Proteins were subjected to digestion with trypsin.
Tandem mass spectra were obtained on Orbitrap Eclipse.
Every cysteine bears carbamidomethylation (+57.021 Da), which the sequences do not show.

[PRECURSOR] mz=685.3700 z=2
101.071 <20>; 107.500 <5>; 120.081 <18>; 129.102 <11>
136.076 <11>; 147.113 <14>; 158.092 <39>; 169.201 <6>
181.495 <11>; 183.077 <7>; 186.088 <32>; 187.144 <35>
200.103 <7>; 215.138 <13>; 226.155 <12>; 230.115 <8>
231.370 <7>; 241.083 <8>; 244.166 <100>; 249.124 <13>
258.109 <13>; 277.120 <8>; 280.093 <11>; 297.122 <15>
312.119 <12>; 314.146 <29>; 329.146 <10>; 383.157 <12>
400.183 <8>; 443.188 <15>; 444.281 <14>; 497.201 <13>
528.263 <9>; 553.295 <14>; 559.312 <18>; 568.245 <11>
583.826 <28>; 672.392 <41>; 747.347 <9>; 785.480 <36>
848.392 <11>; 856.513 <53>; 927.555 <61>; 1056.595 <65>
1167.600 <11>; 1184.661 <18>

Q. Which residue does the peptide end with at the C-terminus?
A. It is lysine (K).

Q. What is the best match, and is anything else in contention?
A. NAQEAAILDSIPK (0.99)

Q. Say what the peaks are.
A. imm. Q = 101.071 | y1-H2O = 129.102 | y1 = 147.113 | a2 = 158.092 | b2 = 186.088 | internal AQ = 200.103 | y2-H2O = 226.155 | internal QE-CO = 230.115 | y2 = 244.166 | internal QE = 258.109 | b3-NH3 = 297.122 | b3 = 314.146 | internal AQE = 329.146 | internal AQEA = 400.183 | b4 = 443.188 | y4 = 444.281 | b5-NH3 = 497.201 | y5 = 559.312 | b6-NH3 = 568.245 | y11-H2O++ = 583.826 | y6 = 672.392 | y7 = 785.480 | y8 = 856.513 | y9 = 927.555 | y10 = 1056.595 | y11 = 1184.661

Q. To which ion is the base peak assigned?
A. The peak at m/z 244.166 belongs to y2, i.e. the last 2 residues (PK), charge 1+.

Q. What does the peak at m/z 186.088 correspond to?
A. Identity of m/z 186.088: b2 - the first 2 residues (NA), charge 1+.